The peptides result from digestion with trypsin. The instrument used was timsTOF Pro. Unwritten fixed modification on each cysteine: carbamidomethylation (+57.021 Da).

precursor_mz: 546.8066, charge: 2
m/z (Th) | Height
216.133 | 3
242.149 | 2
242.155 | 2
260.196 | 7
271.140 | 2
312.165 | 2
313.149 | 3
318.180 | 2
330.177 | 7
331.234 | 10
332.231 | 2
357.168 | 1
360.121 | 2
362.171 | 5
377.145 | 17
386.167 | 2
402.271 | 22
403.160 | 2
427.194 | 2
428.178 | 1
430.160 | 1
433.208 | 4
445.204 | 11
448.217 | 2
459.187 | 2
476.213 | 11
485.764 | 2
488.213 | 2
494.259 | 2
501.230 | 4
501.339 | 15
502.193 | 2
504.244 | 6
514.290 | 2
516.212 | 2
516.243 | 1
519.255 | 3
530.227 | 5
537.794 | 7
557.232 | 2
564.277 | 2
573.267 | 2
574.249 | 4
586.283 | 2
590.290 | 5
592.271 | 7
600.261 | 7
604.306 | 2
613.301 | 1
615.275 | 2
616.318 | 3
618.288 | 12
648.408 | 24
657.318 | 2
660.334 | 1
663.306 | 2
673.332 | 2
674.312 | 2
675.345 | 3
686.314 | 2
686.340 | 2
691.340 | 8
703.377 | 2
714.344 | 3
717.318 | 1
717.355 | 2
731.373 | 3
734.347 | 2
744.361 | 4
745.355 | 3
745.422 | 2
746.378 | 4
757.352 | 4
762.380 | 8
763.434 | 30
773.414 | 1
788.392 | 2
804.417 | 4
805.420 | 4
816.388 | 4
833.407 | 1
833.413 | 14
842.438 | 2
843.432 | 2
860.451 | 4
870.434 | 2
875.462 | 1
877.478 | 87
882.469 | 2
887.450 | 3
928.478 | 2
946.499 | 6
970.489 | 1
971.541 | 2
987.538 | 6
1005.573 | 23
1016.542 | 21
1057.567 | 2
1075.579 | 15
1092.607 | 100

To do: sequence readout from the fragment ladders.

Precursor m/z = 546.8066, charge = 2+, neutral mass = 1091.599 Da.

y series, read from the C-terminus, starting from water plus a proton (19.018):
y2 260.196: +241.178 = possibly K + L/I
y3 331.234: +71.038 = A
y4 402.271: +71.037 = A
y5 501.339: +99.068 = V
y6 648.408: +147.069 = F
y7 763.434: +115.026 = D
y8 877.478: +114.044 = N
y9 1005.573: +128.095 = K
Subtract the last y ion from the whole peptide (MH+): 87.03 = S

b series, N-terminal end first, starting from the mass of a proton (1.007):
b2 216.133: +215.126 = possibly K + S
b3 330.177: +114.044 = N
b4 445.204: +115.027 = D
b5 592.271: +147.067 = F
b6 691.340: +99.069 = V
b7 762.380: +71.040 = A
b8 833.413: +71.033 = A
b9 946.499: +113.086 = L/I
Taking water and the last b ion from MH+ leaves 128.10 = K

The sequence assigned to this spectrum is SKNDFVAALK, and its computed mass is 1091.598 Da. The masses do not tell L from I, so that choice is not read from the ladders.

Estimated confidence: confident
Matched peaks: b2 (216.133), internal VAA (242.149), y2 (260.196), b3-H2O (312.165), b3-NH3 (313.149), b3 (330.177), y3 (331.234), internal DFV (362.171), internal NDF (377.145), y4 (402.271), b4-H2O (427.194), b4-NH3 (428.178), internal DFVA (433.208), b4 (445.204), internal NDFV (476.213), y5 (501.339), a5 (564.277), b5 (592.271), y6 (648.408), b6-H2O (673.332), b6-NH3 (674.312), b6 (691.340), b7-H2O (744.361), b7-NH3 (745.355), y7-H2O (745.422), b7 (762.380), y7 (763.434), a8 (805.420), b8-NH3 (816.388), b8 (833.413), y8-NH3 (860.451), y8 (877.478), b9 (946.499), y9 (1005.573), prec (1092.607)
Probable second peptide in the scan: AFVIASGDASR (2+), giving b3 (318.180), y4 (448.217), y7 (663.306), y9 (875.462)